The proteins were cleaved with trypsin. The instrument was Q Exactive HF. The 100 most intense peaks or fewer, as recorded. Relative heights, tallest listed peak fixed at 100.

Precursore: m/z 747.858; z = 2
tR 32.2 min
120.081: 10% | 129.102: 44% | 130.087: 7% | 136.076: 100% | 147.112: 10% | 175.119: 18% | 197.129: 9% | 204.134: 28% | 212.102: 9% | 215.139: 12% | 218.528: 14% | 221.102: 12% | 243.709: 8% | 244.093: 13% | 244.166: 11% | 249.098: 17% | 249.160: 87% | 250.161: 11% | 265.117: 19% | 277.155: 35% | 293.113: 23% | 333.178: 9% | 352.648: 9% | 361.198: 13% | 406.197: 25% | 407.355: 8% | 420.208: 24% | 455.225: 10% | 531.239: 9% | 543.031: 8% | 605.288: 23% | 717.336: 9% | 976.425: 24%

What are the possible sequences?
{"IYEINEQGQSEGK": "99%"}

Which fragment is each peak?
y1 147.112
y2 204.134
y3 333.178
y4 420.208
y6 605.288
y9 976.425
b2 277.155
b3 406.197
y1-H2O 129.102
y1-NH3 130.087
y5-NH3 531.239
a2 249.160
int(NE) 244.093
int(YE-CO) 265.117
int(YE) 293.113
immonium Y 136.076
a2 M+1 250.161

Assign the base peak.
m/z 136.076 is identified as immonium Y, representing the immonium ion of tyrosine.

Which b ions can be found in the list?
b2 and b3.

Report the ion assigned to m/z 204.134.
It is y2 at m/z 204.134: the last 2 residues (GK), charge 1+.